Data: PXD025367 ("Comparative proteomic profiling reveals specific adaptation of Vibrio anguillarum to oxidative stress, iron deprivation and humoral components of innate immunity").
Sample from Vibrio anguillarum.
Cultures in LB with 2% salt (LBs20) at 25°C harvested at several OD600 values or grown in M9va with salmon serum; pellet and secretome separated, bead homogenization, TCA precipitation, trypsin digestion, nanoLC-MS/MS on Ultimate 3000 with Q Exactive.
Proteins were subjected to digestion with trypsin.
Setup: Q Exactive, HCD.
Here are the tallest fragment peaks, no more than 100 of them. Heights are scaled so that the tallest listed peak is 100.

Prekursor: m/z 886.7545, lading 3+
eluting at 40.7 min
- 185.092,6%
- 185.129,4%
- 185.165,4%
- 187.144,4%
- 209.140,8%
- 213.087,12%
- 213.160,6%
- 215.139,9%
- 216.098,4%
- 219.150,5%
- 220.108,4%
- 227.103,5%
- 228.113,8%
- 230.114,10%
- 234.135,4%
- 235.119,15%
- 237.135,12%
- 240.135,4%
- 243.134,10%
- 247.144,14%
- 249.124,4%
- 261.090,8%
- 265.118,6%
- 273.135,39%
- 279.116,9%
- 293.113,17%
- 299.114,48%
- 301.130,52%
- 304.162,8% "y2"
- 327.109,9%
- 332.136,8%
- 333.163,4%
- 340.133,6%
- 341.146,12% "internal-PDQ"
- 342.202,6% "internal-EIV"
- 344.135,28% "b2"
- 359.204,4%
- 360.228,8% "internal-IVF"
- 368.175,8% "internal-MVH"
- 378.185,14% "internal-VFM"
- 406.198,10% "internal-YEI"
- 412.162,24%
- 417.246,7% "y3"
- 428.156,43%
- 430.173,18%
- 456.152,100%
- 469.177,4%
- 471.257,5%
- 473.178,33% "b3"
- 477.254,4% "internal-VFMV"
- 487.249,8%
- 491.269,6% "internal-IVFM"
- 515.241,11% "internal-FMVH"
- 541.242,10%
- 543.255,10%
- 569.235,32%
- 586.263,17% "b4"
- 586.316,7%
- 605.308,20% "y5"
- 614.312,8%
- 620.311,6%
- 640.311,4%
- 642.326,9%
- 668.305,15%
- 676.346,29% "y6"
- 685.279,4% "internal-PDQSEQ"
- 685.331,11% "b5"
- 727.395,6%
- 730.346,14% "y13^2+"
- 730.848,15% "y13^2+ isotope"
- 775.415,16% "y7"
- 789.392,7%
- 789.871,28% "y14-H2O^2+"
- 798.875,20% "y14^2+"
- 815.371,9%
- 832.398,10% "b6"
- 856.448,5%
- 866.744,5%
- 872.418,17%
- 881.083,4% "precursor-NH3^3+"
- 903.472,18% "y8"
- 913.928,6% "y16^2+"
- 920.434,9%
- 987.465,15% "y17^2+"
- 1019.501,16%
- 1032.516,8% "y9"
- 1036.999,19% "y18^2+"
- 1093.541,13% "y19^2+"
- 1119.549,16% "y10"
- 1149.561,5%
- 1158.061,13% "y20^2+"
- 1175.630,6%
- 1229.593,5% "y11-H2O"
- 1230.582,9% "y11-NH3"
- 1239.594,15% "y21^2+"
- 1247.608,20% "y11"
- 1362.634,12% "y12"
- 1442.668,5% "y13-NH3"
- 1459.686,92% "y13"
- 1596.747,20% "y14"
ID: [+43.0058]-HYEIVFMVHPDQSEQVAGMIER, 80% / another sequence or form, 20%